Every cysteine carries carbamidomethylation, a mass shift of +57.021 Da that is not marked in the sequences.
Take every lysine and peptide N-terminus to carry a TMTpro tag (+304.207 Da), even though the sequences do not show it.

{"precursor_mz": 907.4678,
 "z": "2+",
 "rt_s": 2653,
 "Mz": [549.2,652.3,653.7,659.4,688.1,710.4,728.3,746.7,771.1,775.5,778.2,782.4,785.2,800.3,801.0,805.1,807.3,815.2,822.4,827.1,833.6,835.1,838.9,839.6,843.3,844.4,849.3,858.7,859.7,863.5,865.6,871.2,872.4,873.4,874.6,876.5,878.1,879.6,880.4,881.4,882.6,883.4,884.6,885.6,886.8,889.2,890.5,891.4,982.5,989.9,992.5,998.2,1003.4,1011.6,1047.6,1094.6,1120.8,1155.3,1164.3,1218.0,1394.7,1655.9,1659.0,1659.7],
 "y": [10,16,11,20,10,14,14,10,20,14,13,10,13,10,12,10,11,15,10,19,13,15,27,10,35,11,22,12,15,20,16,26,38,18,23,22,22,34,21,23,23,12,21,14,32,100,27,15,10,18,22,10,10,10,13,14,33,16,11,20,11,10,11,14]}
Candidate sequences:
1. DTEQTLYQVQER, probability 0.90
PTMs: only the fixed ones
Monoisotopic mass: 1812.9178 Da
Precursor mass error: +1.8 ppm
Intensity explained: 10%
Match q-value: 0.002
Protein match: Laminin subunit beta-2 (LAMB2, P55268)
Protein positions: 1634-1645
Species: Homo sapiens
Precursor neutral mass: 1812.921 Da
Residues the ladder does not order: T2-T5, Q8-R12
Assigned peaks:
879.6,b_5
992.5,b_6
880.4,b_5 13C
659.4,y_5
1394.7,y_11
822.4,y_6

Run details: The sample was prepared from Homo sapiens. Experimental condition: material: retina (macular punch inferior to fovea); mixed in multiplex: post-mortem interval 12 h and 18 h, 7 donors; fraction: high pH fraction 17% acetonitrile. Digestion was done with trypsin. Instrument: Orbitrap Eclipse; fragmentation: CID. Low-resolution MS/MS; allow 0.5 m/z on fragment masses.